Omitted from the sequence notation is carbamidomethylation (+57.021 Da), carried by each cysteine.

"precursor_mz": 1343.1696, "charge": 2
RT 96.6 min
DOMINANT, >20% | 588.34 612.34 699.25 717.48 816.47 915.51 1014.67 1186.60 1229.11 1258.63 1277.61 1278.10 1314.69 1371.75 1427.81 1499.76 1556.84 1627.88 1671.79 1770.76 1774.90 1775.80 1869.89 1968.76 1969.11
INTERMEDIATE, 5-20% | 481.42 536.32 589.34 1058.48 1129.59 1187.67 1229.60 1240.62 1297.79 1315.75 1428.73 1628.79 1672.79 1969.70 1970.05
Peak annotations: y6 (588.34); y6 iso1 (589.34); b6 (612.34); y7 (717.48); y8 (816.47); y9 (915.51); y10 (1014.67); b10 (1058.48); b11 or y11 (1129.59); y12 (1186.60); y12 iso1 (1187.67); y24 2+ (1229.11); b12-H2O (1240.62); b12 (1258.63); y25 2+ (1278.10); y13 (1314.69); y13 iso1 (1315.75); b13 (1371.75); y14 (1427.81); y14 iso1 (1428.73); b14 (1499.76); y15 (1556.84); y16 (1627.88); y16 iso1 (1628.79); b16 (1671.79); b16 iso1 (1672.79); b17 (1770.76); y17 (1774.90); y17 iso1 (1775.80); b18 (1869.89); b19 (1969.11)
Hits: {"MPPTGQPTTFAEIQGDVVVEPVSGTK": "99%"}
Modifications: none
Elemental formula: C118H189N29O40S
Calculated mass: 2684.3367 Da
Explained intensity: 86%
From protein: Uncharacterized protein (AB1Y20_015490, A0AB34K346)
Protein's organism: Prymnesium parvum
Observed mass: 2684.325 Da
Order not shown by the fragments: P3-Q6, P7-T9, G15-D16, P21-K26

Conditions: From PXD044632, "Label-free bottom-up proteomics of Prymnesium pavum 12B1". Material from Prymnesium parvum was analysed. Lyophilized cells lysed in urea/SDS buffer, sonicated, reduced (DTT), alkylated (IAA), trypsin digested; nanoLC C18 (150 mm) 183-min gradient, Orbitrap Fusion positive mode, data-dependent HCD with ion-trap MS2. The digesting enzyme was trypsin. Peptides were fragmented with CID and the spectra were recorded on Orbitrap Fusion. Expect fragment mass errors of up to 0.5 m/z.